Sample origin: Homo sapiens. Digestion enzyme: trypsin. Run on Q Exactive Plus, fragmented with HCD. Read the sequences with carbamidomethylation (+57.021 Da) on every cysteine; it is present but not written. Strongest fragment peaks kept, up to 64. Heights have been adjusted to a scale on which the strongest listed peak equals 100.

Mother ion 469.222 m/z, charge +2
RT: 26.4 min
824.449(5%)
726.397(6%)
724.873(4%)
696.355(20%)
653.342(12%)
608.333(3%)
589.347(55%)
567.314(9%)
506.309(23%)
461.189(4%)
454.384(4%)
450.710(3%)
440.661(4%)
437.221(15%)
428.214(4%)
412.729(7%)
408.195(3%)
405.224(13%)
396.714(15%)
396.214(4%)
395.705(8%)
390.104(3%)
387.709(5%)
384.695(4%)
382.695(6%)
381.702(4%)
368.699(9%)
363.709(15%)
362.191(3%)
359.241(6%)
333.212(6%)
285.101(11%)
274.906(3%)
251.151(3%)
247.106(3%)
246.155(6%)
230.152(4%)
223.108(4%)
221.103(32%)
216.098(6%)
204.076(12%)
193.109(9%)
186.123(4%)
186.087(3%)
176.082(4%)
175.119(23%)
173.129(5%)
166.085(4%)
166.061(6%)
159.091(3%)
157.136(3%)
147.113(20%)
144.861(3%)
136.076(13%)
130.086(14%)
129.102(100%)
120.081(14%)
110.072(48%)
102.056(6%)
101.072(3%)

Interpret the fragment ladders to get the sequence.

Neutral precursor mass: 936.429 Da, from m/z 469.222 at charge 2+.

y ladder, read from the C-terminal end, beginning with water plus a proton (19.018):
y1 175.119: +156.101 = R
y2 246.155: +71.036 = A
y3 359.241: +113.086 = L/I
y4 506.309: +147.068 = F
y5 653.342: +147.033 = M(+15.99)
Whole peptide (MH+) minus the last y ion: 284.09 = a gap (could be H + M(+15.99), in either order)

These singly charged ions give only part of the sequence: <gap 284.09>M[Oxidation]FLAR. Mass does not tell L from I, so L stands for either.

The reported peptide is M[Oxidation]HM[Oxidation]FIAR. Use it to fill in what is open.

M[Oxidation]H accounts for the 284.09 gap (calc. 284.094).
The whole peptide comes to 936.431 Da, against 936.429 measured.

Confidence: 0.99
Peak identities: [(110.072, "imm(H)"), (120.081, "imm(F)"), (175.119, "y(1)"), (221.103, "b(2)-CH4SO"), (246.155, "y(2)"), (285.101, "b(2)"), (359.241, "y(3)"), (395.705, "y(6)++"), (408.195, "int(M[Oxidation]FI)"), (437.221, "prec-CH4SO++"), (506.309, "y(4)"), (589.347, "y(5)-CH4SO"), (653.342, "y(5)")]
Another precursor seems to contribute: LKEAYSVK, charge 2, m/z 469.27; its peaks: y(1) 147.113, y(3) 333.212, y(5) 567.314, y(6) 696.355, y(7) 824.449